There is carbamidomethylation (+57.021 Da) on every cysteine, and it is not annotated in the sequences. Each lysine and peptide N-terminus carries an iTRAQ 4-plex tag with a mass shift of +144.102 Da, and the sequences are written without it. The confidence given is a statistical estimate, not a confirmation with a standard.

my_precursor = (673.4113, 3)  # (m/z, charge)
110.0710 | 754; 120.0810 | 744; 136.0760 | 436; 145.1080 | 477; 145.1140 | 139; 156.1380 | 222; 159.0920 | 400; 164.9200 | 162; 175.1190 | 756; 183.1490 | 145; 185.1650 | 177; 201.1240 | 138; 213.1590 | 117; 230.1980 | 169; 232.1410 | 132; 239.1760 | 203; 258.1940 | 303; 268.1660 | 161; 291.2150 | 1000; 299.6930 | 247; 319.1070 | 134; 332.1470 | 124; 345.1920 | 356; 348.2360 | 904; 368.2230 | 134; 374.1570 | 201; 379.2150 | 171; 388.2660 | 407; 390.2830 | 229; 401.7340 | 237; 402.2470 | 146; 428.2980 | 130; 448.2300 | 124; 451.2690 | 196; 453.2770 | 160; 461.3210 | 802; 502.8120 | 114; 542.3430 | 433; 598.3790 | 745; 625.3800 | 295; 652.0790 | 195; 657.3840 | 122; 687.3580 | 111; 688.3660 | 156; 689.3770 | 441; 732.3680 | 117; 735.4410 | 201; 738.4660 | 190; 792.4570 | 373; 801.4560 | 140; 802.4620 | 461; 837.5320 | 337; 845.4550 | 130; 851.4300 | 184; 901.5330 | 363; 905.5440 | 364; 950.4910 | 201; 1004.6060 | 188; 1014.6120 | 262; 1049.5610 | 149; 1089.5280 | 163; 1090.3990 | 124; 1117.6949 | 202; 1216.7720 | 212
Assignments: 291.2150: y(1), 348.2360: y(2), 461.3210: y(3), 598.3790: y(4), 299.6930: y(4)^2, 735.4410: y(5), 368.2230: y(5)^2, 792.4570: y(6), 905.5440: y(7), 453.2770: y(7)^2, 1004.6060: y(8), 502.8120: y(8)^2, 1117.6949: y(9), 1216.7720: y(10), 258.1940: b(1), 428.2980: b(3), 542.3430: b(4), 689.3770: b(5), 802.4620: b(6), 901.5330: b(7), 1014.6120: b(8), 625.3800: b(5)-64, 738.4660: b(6)-64, 837.5320: b(7)-64, 230.1980: a(1), 652.0790: parent-64^3, 185.1650: internal IV-28, 213.1590: internal IV, 319.1070: internal GNM[+15.9949], 332.1470: internal GHH, 110.0710: Imm-H, 145.1080: whole tag
Candidate: LLGNM[+15.9949]IVIVLGHHLGK (99%)
Explained intensity: 60%; Backbone bonds with an ion: 14 of 15; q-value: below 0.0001; Neutral mass: 2017.212 Da; Residues whose order the peaks leave open: L2-G3

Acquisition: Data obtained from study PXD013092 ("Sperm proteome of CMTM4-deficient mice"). Origin (species): Mus musculus. Sample conditions: material: sperm; itraq mix: Cmtm4 knockout and wild type. Protein digestion was performed with trypsin. Instrument for these spectra: Q Exactive.